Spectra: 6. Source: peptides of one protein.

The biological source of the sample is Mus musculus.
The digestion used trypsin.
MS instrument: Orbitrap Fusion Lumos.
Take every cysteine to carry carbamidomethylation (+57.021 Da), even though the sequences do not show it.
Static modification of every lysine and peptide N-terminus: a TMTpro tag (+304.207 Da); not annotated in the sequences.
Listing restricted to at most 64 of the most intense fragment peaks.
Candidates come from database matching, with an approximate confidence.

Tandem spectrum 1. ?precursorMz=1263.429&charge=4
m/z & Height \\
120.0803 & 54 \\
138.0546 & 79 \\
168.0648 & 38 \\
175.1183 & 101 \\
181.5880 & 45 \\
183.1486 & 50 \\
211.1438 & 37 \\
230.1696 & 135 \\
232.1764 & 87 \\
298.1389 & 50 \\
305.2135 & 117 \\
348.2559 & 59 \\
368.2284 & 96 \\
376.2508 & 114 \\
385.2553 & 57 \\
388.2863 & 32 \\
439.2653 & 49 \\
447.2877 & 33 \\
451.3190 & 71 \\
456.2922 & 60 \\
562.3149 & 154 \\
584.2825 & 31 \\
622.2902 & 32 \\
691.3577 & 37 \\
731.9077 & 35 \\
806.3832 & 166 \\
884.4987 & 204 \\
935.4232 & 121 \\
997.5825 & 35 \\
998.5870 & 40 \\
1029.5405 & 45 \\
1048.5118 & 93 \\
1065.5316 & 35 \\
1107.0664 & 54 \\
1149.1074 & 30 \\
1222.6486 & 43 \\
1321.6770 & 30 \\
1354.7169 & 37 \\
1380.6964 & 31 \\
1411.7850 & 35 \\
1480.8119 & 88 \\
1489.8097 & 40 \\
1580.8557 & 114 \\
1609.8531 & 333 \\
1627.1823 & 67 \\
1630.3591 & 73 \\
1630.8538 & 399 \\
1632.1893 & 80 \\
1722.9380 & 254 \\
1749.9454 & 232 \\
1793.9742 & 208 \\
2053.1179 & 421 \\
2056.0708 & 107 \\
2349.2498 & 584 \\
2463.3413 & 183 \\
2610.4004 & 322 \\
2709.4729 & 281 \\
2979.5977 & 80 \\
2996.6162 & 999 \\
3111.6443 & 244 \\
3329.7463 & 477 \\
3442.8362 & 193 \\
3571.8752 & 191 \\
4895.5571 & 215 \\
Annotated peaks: 120.0803: imm F, 175.1183: y1, 298.1389: internal PAE, 305.2135: intact tag, 348.2559: a1, 368.2284: y3-NH3, 376.2508: b1, 385.2553: y3, 439.2653: y4-NH3, 447.2877: b2, 456.2922: y4, 562.3149: b3, 584.2825: internal PLQNM, 691.3577: b4, 731.9077: b8-H2O++, 806.3832: b5, 884.4987: y8, 935.4232: b6, 997.5825: y9, 998.5870: y9 isotope, 1048.5118: b7, 1107.0664: b15-NH3++, 1480.8119: b8, 1489.8097: y27-NH3++, 1580.8557: y14, 1609.8531: b9, 1722.9380: b10, 1793.9742: b11, 2056.0708: b13, 2349.2498: y21
Ranked matches: {"AADEDELKEIAFDSSLVFIPAEFRPAPLQNMLPSLMAPLR": "secure"}

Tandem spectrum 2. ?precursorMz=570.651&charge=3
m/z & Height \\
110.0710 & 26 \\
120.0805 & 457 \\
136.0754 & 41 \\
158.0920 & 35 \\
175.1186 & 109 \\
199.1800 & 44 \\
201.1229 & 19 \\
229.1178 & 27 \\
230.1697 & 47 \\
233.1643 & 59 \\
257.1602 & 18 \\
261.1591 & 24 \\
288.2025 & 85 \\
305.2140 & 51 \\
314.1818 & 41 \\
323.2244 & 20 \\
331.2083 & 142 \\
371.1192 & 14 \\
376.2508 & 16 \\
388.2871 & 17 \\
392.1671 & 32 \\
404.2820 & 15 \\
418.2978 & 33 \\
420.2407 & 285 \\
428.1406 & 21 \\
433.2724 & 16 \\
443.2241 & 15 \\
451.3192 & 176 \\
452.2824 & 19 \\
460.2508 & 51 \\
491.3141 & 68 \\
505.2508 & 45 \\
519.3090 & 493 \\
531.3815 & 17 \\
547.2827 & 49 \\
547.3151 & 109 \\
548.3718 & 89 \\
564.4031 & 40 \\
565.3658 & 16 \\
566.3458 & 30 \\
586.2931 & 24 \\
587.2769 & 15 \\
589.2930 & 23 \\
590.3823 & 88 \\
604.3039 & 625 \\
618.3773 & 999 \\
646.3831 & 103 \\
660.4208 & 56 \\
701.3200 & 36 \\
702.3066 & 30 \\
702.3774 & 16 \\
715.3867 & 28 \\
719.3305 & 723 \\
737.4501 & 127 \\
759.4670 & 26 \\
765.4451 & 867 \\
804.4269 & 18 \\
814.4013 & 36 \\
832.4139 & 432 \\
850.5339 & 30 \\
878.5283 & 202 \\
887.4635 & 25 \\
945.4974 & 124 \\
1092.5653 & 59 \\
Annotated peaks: 120.0805: imm F, 158.0920: y1-NH3, 175.1186: y1, 201.1229: internal ID-CO, 229.1178: internal ID, 233.1643: internal FL-CO, 257.1602: y2-NH3, 261.1591: internal FL, 305.2140: intact tag, 314.1818: y3-NH3, 331.2083: y3, 420.2407: b1, 443.2241: y4-NH3, 460.2508: y4, 491.3141: a2, 519.3090: b2, 547.2827: y5, 586.2931: y6-H2O, 587.2769: y6-NH3, 590.3823: a3, 604.3039: y6, 618.3773: b3, 701.3200: y7-H2O, 702.3066: y7-NH3, 719.3305: y7, 737.4501: a4, 765.4451: b4, 814.4013: y8-H2O, 832.4139: y8, 850.5339: a5, 878.5283: b5, 945.4974: y9, 1092.5653: y10
Ranked matches: {"DVVFLIDGSEGVR": "secure"}

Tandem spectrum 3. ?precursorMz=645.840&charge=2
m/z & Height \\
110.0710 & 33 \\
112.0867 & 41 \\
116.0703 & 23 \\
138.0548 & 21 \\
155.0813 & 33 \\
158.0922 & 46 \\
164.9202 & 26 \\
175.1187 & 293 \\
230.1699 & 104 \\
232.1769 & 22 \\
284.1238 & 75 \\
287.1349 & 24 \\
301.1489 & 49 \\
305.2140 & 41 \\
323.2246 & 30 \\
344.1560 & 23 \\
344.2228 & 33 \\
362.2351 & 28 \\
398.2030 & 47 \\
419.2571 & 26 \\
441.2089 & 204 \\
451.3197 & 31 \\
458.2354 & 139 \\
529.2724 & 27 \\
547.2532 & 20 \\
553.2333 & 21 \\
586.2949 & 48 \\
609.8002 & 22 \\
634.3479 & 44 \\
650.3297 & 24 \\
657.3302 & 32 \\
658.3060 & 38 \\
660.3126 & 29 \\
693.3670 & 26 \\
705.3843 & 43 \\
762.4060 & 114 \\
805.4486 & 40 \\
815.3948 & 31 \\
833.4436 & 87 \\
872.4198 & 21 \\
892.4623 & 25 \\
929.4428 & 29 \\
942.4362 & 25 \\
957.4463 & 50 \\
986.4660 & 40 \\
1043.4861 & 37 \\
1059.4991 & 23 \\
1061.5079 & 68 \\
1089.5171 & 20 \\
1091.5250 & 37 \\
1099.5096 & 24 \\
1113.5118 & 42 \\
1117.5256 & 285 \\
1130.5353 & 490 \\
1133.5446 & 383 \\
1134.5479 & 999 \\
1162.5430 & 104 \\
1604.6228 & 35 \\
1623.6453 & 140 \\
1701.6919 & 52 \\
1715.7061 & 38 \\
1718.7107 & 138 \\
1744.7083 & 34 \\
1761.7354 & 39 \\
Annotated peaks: 112.0867: imm R-NH3, 158.0922: y1-NH3, 175.1187: y1, 284.1238: internal PGE, 287.1349: y2-NH3, 301.1489: internal TAGA, 305.2140: intact tag, 344.1560: y3-NH3, 362.2351: b1, 419.2571: b2, 441.2089: y4-NH3, 458.2354: y4, 529.2724: y5, 586.2949: y6, 634.3479: b5, 657.3302: y7, 705.3843: b6, 762.4060: b7, 805.4486: a8, 815.3948: y9, 833.4436: b8, 872.4198: y10, 929.4428: y11
Ranked matches: {"GGGGTAGAPGER": "secure"}

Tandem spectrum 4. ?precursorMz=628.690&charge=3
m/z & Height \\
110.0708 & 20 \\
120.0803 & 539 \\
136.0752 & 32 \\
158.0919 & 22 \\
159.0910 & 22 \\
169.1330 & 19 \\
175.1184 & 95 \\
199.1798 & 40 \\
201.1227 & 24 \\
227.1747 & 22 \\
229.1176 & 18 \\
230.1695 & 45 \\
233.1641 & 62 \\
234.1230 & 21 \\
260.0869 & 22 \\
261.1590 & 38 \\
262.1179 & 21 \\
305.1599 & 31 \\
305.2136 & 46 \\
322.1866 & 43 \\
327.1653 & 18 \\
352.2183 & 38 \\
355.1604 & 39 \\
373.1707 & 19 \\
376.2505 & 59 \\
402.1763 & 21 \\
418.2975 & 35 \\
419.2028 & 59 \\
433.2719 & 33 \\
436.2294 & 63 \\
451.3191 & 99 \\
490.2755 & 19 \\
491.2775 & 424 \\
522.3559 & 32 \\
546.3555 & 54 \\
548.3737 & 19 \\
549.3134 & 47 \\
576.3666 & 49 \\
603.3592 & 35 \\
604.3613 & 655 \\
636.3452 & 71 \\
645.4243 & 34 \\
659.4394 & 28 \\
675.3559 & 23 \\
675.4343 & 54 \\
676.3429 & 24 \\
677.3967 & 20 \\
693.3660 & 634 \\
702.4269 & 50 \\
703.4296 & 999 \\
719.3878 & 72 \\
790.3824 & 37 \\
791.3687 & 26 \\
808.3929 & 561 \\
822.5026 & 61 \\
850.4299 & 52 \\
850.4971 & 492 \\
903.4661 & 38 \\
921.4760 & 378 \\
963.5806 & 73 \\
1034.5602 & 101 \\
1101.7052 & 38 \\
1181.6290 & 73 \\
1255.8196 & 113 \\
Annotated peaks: 120.0803: imm F, 158.0919: y1-NH3, 175.1184: y1, 199.1798: internal LL-CO, 201.1227: internal SI, 227.1747: internal LL, 229.1176: internal DI, 233.1641: internal FL-CO, 234.1230: internal NF-CO, 260.0869: internal DGS, 261.1590: internal FL, 262.1179: internal NF, 305.1599: y2-NH3, 305.2136: intact tag, 322.1866: y2, 373.1707: internal LDGS, 376.2505: b1, 419.2028: y3-NH3, 436.2294: y3, 491.2775: b2, 549.3134: y4, 576.3666: a3, 604.3613: b3, 636.3452: y5, 675.3559: y6-H2O, 675.4343: a4, 676.3429: y6-NH3, 693.3660: y6, 703.4296: b4, 790.3824: y7-H2O, 791.3687: y7-NH3, 808.3929: y7, 822.5026: a5, 850.4971: b5, 903.4661: y8-H2O, 921.4760: y8, 963.5806: b6, 1034.5602: y9, 1181.6290: y10
Ranked matches: {"ADIVFLLDGSINFR": "secure"}

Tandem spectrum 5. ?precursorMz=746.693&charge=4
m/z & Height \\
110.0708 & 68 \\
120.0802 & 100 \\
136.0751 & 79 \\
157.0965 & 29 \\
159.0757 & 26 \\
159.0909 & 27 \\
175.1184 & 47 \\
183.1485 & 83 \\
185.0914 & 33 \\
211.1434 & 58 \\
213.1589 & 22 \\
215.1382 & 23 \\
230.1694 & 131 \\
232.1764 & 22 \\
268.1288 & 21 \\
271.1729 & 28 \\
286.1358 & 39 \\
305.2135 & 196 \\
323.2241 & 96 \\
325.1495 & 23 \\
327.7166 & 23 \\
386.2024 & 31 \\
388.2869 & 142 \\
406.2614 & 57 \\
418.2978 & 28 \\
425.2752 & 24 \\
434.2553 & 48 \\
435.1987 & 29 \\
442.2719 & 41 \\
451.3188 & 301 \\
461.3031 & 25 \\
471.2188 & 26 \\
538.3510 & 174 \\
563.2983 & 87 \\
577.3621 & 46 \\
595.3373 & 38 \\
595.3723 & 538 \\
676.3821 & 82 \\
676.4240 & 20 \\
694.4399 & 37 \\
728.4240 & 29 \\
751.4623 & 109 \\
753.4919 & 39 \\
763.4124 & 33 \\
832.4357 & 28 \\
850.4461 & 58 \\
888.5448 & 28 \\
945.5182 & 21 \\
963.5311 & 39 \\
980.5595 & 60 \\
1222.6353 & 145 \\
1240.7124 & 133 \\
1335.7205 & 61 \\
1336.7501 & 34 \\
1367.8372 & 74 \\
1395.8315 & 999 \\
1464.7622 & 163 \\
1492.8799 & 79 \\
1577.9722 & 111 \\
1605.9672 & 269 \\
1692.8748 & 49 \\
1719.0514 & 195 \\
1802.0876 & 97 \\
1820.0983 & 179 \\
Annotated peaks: 157.0965: internal GV, 159.0757: internal TG, 183.1485: internal PI-CO, 185.0914: internal PS, 211.1434: internal PI, 215.1382: internal LT, 305.2135: intact tag, 406.2614: a1, 425.2752: internal PILT, 434.2553: b1, 451.3188: y1, 471.2188: internal PSTGAG, 538.3510: y2, 563.2983: b2, 577.3621: y3-H2O, 595.3723: y3, 676.3821: b3, 676.4240: y4-H2O, 694.4399: y4, 751.4623: y5, 763.4124: b4, 832.4357: b5-H2O, 850.4461: b5, 945.5182: b6-H2O, 963.5311: b6, 980.5595: y8, 1367.8372: a7, 1395.8315: b7, 1492.8799: b8, 1577.9722: a9, 1605.9672: b9, 1719.0514: b10, 1802.0876: b11-H2O, 1820.0983: b11
Ranked matches: {"EELSSLKPILTPSTGAGVGSK": "secure"}

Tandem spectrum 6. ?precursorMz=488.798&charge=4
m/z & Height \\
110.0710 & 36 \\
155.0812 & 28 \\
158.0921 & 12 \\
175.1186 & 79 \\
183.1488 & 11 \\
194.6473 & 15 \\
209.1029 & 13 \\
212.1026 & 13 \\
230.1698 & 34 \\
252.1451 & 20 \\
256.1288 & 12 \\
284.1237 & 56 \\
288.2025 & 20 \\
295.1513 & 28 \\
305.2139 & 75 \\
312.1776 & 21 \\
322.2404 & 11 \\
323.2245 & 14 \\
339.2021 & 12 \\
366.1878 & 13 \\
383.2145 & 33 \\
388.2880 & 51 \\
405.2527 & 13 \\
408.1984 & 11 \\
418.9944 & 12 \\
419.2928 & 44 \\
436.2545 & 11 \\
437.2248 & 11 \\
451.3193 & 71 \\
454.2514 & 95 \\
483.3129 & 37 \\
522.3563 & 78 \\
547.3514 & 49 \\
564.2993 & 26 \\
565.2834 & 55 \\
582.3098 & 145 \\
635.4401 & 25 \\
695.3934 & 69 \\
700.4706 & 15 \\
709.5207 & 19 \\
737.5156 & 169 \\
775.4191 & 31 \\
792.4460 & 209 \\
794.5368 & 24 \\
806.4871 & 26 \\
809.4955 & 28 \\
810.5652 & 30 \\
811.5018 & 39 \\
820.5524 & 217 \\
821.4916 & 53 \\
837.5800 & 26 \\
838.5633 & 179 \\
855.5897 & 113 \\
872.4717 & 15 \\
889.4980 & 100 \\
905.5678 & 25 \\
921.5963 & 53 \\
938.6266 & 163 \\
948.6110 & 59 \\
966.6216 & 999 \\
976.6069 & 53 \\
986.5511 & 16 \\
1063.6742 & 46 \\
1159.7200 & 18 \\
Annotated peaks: 110.0710: imm H, 158.0921: y1-NH3, 175.1186: y1, 209.1029: internal AH, 295.1513: y2-NH3, 305.2139: intact tag, 312.1776: y2, 339.2021: internal PLQ, 366.1878: y3-NH3, 383.2145: y3, 408.1984: internal QAAH, 436.2545: internal PPLQ, 437.2248: y4-NH3, 454.2514: y4, 565.2834: y5-NH3, 582.3098: y5, 695.3934: y6, 709.5207: a1, 737.5156: b1, 775.4191: y7-NH3, 792.4460: y7, 810.5652: a2, 820.5524: b2-H2O, 838.5633: b2, 872.4717: y8-NH3, 889.4980: y8, 938.6266: a3, 948.6110: b3-H2O, 966.6216: b3, 986.5511: y9, 1063.6742: b4
Ranked matches: {"KTQPPPLQAAHR": "secure"}

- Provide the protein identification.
  Collagen alpha-3(VI) chain (Col6a3, E9PWQ3).